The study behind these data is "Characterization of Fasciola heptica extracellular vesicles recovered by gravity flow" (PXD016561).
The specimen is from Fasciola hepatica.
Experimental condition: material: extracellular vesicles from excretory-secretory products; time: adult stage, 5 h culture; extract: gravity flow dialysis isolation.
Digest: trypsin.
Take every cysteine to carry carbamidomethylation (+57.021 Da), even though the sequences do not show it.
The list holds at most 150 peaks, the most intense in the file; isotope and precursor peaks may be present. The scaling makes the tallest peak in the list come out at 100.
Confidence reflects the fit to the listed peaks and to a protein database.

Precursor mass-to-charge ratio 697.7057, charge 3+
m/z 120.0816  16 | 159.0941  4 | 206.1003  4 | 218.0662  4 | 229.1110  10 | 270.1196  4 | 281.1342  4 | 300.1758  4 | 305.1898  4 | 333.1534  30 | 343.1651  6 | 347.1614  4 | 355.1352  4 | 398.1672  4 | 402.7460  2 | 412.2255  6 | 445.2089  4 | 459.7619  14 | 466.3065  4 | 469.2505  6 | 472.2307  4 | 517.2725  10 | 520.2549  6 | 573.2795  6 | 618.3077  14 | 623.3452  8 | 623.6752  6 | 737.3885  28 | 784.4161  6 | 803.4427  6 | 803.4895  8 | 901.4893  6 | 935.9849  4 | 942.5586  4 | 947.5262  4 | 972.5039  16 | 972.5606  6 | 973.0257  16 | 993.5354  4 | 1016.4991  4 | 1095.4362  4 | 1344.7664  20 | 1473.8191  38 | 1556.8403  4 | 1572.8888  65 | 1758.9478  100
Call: FGQWVEVLVDDRLPVYR (confident)
Matched intensity: 66%
Source protein: Calpain-B (D915_000674, A0A4E0RJT9)
Species: Fasciola hepatica
Precursor neutral mass: 2090.095 Da
Interpreted peaks: 803.4895 y6; 459.7619 y7^2; 517.2725 y8^2; 623.3452 y10^2; 1344.7664 y11; 1473.8191 y12; 1572.8888 y13; 1758.9478 y14; 972.5039 y16^2; 333.1534 b3; 618.3077 b5; 901.4893 y7-NH3; 1016.4991 y8-NH3; 120.0816 imm(F); 159.0941 imm(W)